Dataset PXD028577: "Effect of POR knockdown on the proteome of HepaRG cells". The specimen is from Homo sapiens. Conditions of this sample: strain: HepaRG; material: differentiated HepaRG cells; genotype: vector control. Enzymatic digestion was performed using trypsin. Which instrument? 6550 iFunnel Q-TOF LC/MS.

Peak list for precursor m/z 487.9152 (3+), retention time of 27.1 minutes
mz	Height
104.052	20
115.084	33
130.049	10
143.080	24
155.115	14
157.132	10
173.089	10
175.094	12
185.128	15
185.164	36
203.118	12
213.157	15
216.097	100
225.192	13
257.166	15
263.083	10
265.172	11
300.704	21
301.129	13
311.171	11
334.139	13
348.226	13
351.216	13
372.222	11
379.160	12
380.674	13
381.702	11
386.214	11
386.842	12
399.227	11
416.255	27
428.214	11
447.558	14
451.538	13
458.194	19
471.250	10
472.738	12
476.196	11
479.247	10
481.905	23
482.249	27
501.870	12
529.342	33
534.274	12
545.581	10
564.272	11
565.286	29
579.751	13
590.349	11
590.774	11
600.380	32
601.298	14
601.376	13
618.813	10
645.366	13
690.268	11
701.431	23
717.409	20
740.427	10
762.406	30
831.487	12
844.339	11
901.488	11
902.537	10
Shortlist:
- SQVMDEATALQLR, probability 99%
Calculated mass: 1460.7293 Da
Precursor mass error: -3.8 ppm
Matched intensity: 36%
Cleavages seen: 7 of 12
Source protein: Plectin (PLEC, Q15149)
Location: 4037-4049
Measured neutral mass: 1460.724 Da
Identified fragments:
416.26	y3 +QLR
529.34	y4 +L
265.17	y4(2+)
600.38	y5 +A
701.43	y6 +T
351.22	y6(2+)
901.49	y8 +EA
216.10	b2 +SQ
690.27	b6
399.23	y3-NH3
565.29	y10-H2O(2+)
844.34	b8-H2O
481.91	p-H2O(3+)
482.25	p-NH3(3+)
104.05	imm(M)